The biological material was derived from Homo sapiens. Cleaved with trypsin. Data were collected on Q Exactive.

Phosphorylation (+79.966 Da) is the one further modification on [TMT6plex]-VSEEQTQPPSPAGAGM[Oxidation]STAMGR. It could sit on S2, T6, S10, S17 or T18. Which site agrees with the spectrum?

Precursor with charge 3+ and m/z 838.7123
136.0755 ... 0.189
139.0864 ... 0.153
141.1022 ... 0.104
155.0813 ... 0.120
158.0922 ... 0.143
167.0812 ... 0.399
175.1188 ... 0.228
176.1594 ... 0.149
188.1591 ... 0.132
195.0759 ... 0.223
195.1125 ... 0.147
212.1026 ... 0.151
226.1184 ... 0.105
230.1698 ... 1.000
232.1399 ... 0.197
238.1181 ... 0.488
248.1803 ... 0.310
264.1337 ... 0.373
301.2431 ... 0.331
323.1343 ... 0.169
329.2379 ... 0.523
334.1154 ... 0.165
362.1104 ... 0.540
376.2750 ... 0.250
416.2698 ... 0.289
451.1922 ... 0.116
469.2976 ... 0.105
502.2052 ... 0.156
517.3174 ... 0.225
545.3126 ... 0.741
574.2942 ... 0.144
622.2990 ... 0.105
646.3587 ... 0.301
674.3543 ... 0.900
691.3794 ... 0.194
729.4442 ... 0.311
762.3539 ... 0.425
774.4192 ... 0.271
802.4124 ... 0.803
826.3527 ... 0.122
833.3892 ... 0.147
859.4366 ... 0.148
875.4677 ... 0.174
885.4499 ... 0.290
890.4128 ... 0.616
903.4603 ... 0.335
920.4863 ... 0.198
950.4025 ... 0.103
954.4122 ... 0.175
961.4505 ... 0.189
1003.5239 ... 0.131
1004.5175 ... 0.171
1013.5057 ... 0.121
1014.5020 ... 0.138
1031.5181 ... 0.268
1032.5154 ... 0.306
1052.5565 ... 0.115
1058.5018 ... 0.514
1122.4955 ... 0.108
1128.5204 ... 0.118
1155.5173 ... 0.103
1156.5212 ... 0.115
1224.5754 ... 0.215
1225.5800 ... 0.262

S10 fits b6 at 903.4603 and b7 at 1031.5181; the alternative, T6, fails to. The signal assigned to y8 at 826.3527, y10 at 954.4122 and y12 at 1122.4955 is compatible with S10 and not with S17. Judged by b3 at 545.3126, b4 at 674.3543 and b5 at 802.4124, the fit is to S10 and not to S2. S10 bears the modification, and the peptide is [TMT6plex]-VSEEQTQPPS[Phospho]PAGAGM[Oxidation]STAMGR.

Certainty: 95%
Peak labels: 158.0922: y1-NH3, 175.1188: y1, 226.1184: internal PAG, 230.1698: cleaved tag, 232.1399: y2, 301.2431: a1, 329.2379: b1, 362.1104: internal PPS[Phospho], 416.2698: b2, 517.3174: a3, 545.3126: b3, 622.2990: y6, 646.3587: a4, 674.3543: b4, 762.3539: y8-CH4SO, 774.4192: a5, 802.4124: b5, 826.3527: y8, 833.3892: y9-CH4SO, 875.4677: a6, 885.4499: b6-H2O, 890.4128: y10-CH4SO, 903.4603: b6, 954.4122: y10, 961.4505: y11-CH4SO, 1003.5239: a7, 1013.5057: b7-H2O, 1014.5020: b7-H2O M+1, 1031.5181: b7, 1032.5154: b7 M+1, 1058.5018: y12-CH4SO, 1122.4955: y12